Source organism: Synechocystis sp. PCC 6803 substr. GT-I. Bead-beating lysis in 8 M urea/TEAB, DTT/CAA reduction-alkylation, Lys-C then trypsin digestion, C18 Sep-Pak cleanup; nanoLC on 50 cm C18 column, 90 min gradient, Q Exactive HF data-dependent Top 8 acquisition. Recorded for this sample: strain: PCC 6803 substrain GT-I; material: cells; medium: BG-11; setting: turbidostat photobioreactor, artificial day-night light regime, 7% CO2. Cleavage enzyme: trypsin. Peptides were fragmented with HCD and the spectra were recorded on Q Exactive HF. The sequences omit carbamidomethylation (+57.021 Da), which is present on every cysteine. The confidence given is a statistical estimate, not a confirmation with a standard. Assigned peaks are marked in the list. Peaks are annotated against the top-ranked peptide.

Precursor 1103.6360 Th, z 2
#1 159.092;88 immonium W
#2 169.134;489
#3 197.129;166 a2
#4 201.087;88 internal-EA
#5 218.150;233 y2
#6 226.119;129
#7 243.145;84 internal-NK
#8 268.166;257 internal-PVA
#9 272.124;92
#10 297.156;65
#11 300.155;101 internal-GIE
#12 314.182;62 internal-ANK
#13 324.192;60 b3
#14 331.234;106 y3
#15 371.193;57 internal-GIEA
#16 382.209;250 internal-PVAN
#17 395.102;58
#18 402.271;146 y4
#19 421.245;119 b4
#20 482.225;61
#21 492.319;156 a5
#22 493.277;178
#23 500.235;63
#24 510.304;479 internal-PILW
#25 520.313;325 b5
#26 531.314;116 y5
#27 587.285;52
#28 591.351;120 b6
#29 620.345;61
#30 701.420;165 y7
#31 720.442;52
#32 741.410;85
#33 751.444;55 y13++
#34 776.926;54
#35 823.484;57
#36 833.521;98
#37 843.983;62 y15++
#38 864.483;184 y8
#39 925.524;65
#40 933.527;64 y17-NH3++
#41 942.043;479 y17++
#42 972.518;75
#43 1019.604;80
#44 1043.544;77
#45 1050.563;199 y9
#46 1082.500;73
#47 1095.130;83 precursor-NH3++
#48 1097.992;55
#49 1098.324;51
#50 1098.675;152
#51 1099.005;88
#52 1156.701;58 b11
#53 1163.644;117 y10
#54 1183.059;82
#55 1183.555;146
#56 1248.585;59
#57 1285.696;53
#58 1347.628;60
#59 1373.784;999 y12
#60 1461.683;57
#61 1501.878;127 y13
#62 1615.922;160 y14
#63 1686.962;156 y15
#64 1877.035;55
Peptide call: (-17.03)-QLVPVANKPILWYGIEAIAK, 0.99
Molecular formula: C107H168N24O26
Precursor mass error: +0.6 ppm
Matched intensity: 68%
Backbone bonds with an ion: 14 of 19
Source protein: Glucose-1-phosphate thymidylyltransferase (rfbA, Q55689)
Protein positions: 52-71
Protein's organism: Synechocystis sp.
Observed mass: 2205.257 Da
Stretches of unproven order: Q1-V3, P9-I10, G14-I15, A19-K20